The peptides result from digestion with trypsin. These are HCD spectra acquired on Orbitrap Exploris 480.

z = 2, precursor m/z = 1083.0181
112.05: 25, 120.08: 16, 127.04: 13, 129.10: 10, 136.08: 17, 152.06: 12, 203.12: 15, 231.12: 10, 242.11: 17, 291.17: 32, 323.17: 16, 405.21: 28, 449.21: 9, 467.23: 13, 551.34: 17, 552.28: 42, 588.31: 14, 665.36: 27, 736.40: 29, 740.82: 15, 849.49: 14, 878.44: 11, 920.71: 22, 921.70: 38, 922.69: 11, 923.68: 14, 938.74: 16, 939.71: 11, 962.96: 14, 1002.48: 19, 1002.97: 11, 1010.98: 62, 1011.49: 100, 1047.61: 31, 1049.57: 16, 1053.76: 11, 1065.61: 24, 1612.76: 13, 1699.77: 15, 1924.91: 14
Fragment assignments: imm. F = 120.08 | y1-H2O = 129.10 | b3 = 242.11 | y3 = 291.17 | internal PPGA = 323.17 | y4 = 405.21 | b6-H2O = 449.21 | b6 = 467.23 | y5 = 552.28 | y6 = 665.36 | y7 = 736.40 | y8 = 849.49 | y20-NH3^2 = 1002.48 | y20^2 = 1010.98 | y20^2 M+1 = 1011.49
Possible identities:
1. SGPPGASSNGFNENLALFNSGK 90%
Mods: none
Chemical formula: C93H141N27O33
Precursor error: +1.4 ppm
Matched intensity: 51%
Backbone bonds with an ion: 9 of 21
Order not fixed by the main ion series: S1-G2, P4-A6, S7-N14, S20-K22